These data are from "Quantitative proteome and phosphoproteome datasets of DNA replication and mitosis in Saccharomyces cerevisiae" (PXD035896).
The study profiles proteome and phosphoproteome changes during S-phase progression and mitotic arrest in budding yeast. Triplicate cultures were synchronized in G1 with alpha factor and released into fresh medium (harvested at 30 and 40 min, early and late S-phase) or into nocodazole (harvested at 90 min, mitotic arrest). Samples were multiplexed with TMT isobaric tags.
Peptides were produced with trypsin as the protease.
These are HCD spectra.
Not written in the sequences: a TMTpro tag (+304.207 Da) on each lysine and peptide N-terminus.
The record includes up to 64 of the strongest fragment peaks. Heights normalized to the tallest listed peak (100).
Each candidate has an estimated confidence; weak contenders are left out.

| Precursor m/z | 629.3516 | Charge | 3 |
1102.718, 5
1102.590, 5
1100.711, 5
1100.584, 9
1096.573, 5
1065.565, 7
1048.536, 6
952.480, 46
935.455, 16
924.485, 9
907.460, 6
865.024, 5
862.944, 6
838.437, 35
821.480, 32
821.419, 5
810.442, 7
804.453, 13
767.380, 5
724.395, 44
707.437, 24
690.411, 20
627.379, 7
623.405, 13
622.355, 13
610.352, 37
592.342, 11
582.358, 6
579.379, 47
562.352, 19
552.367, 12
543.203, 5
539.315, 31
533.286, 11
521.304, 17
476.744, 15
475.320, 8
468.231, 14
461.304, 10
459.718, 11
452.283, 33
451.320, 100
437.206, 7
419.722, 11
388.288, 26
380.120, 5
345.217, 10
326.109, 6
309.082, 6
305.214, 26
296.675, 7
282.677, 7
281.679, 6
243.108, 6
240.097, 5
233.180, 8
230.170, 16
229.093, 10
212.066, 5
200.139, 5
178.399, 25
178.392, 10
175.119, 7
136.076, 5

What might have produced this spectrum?
FSANNNLNQQK
Probability: 99%

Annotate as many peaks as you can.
{"y1": 451.320, "y2": 579.379, "y3": 707.437, "y4": 821.480, "b1": 452.283, "b2": 539.315, "b3": 610.352, "b4": 724.395, "b5": 838.437, "b6": 952.480, "b7": 1065.565, "y2-NH3": 562.352, "y2-NH3(2+)": 281.679, "y3-NH3": 690.411, "y4-NH3": 804.453, "b2-H2O": 521.304, "b3-H2O": 592.342, "b5-NH3": 821.419, "b6-NH3": 935.455, "b7-NH3": 1048.536, "a3": 582.358, "a5": 810.442, "a6": 924.485, "NN internal": 229.093, "NQ internal": 243.108, "cleaved tag": 305.214}

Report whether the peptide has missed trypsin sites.
Count: 0.

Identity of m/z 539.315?
mz=539.315; ion=b2; description=the first 2 residues (FS), charge 1+